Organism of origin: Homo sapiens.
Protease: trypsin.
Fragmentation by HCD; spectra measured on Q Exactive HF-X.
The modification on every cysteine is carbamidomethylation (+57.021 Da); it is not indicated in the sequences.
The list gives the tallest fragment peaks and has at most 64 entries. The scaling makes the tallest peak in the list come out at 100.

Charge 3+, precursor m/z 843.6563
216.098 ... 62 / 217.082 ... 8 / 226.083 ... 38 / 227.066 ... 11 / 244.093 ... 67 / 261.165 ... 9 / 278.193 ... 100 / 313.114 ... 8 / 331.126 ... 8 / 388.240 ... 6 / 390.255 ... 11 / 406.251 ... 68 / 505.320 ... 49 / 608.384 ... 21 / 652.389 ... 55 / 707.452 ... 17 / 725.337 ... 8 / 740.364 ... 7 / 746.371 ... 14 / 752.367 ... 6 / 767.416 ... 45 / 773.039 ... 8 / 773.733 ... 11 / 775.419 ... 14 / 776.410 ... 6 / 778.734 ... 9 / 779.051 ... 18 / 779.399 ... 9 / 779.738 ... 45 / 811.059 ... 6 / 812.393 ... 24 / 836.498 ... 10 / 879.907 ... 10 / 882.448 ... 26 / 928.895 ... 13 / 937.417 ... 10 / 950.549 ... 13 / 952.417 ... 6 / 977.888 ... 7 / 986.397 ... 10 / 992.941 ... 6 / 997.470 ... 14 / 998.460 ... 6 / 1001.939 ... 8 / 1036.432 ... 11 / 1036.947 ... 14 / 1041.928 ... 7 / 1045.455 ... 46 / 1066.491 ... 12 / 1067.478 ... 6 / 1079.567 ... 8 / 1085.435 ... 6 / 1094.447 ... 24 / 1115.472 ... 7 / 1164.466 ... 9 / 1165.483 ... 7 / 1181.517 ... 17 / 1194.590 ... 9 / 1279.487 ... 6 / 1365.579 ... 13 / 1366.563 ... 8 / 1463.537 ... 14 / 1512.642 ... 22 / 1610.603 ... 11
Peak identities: 278.19 = y2 +PR[Label:13C(6)] | 406.25 = y3 +Q | 505.32 = y4 +V | 652.39 = y5 +F | 767.42 = y6 +D | 882.45 = y7 +D | 997.47 = y8 +D | 1164.47 = y9 +S[Phospho] | 1279.49 = y10 +D | 977.89 = y15++ | 244.09 = b2 +NE | 331.13 = b3 +S | 261.17 = y2-NH3 | 388.24 = y3-H2O | 1066.49 = y9-H3PO4 | 1181.52 = y10-H3PO4 | 1463.54 = y12-H3PO4 | 1610.60 = y13-H3PO4 | 928.90 = y15-H3PO4++ | 1094.45 = y18-H3PO4++ | 226.08 = b2-H2O | 227.07 = b2-NH3 | 313.11 = b3-H2O | 216.10 = a2 | 217.08 = internal ES
Ranking:
* NESEDNK[Label:2H(4)]FS[Phospho]DDS[Phospho]DDDFVQPR[Label:13C(6)] (99%)
Modifications: a SILAC label on K7, phosphorylation on S9, phosphorylation on S12 and a heavy SILAC label on R20 | Formula: C90[13C]6H137[2H]4N27O49P2 | Calculated monoisotopic mass: 2527.9299 Da | Error: +6.8 ppm | Intensity explained: 59% | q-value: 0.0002 | Protein match: Transcription intermediary factor 1-alpha (TRIM24, O15164) | Taxon: Homo sapiens | Measured neutral mass: 2527.947 Da